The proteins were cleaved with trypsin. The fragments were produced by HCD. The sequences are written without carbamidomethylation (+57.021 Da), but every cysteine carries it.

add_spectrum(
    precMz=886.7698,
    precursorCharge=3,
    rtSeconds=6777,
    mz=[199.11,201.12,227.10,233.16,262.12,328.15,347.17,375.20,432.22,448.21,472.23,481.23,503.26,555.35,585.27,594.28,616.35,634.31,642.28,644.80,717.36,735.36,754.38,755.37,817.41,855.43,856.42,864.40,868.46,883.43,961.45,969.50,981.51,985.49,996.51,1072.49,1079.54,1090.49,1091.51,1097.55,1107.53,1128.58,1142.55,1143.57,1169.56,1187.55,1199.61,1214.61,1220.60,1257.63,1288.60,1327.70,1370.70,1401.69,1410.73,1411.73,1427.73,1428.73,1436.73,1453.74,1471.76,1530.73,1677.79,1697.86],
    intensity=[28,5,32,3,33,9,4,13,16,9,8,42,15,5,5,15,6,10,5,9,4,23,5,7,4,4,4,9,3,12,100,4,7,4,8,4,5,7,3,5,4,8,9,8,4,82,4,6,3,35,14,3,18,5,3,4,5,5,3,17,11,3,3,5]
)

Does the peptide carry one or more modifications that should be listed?
Yes (carbamylation on the N-terminus).

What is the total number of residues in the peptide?
24 amino acid residues.

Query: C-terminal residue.
Arginine, written R.

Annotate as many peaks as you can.
m/z 347.17: y3
m/z 448.21: y4
m/z 634.31: y6
m/z 735.36: y7
m/z 864.40: y8
m/z 961.45: y9
m/z 481.23: y9++
m/z 1090.49: y10
m/z 1187.55: y11
m/z 594.28: y11++
m/z 1288.60: y12
m/z 644.80: y12++
m/z 1401.69: y13
m/z 1530.73: y14
m/z 1677.79: y15
m/z 1142.55: y21++
m/z 262.12: b2
m/z 375.20: b3
m/z 432.22: b4
m/z 503.26: b5
m/z 616.35: b6
m/z 981.51: b9
m/z 1128.58: b10
m/z 1257.63: b11
m/z 1370.70: b12
m/z 1471.76: b13
m/z 1697.86: b15
m/z 717.36: y7-H2O
m/z 472.23: y9-H2O++
m/z 1072.49: y10-H2O
m/z 585.27: y11-H2O++
m/z 1453.74: b13-H2O
m/z 199.11: int. TP
m/z 201.12: int. VT
m/z 227.10: int. PE
m/z 328.15: int. TPE

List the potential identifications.
(carb)-AFLGALLDHFEITPEPETSVTGDR [very strong]

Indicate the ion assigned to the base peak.
The annotation at m/z 961.45 is y9, which stands for the last 9 residues (PETSVTGDR), charge 1+.

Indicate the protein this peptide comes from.
Collagen alpha-6(VI) chain (COL6A6, A6NMZ7), residues 1986 to 2009.